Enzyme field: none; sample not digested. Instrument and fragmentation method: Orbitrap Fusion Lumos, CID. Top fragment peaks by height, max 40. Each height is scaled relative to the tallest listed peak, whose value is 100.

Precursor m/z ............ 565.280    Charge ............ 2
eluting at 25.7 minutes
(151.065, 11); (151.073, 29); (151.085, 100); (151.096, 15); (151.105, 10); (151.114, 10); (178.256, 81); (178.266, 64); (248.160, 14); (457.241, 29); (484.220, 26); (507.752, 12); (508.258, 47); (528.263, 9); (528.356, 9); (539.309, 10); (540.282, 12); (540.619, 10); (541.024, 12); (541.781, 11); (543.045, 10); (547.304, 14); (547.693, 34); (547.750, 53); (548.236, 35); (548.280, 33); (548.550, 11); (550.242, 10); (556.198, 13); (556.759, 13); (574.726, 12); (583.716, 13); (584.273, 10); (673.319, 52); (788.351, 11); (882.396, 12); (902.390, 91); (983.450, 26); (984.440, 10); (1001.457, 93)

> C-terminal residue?
That is lysine (K).

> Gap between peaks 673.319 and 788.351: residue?
Gap 115.032: aspartate (D), residue mass 115.027.

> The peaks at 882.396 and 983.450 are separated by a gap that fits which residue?
Between the peaks lies a gap of 101.054, matching threonine (T), for which the residue mass is 101.048.

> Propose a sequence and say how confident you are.
KVNDDFYTK, probability 0.99

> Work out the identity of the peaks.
{"y2 +TK": 248.160, "y5 +DFY": 673.319, "y6 +D": 788.351, "y7 +N": 902.390, "y8 +V": 1001.457, "b4": 457.241, "b7 +DFY": 882.396, "b8 +T": 983.450, "y4-H2O": 540.282, "y8-NH3": 984.440}

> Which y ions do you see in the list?
y2, y5, y6, y7 and y8.

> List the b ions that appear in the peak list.
b4, b7 and b8.

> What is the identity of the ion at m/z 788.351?
The peak at m/z 788.351 is y6: the last 6 residues (DDFYTK), charge 1+.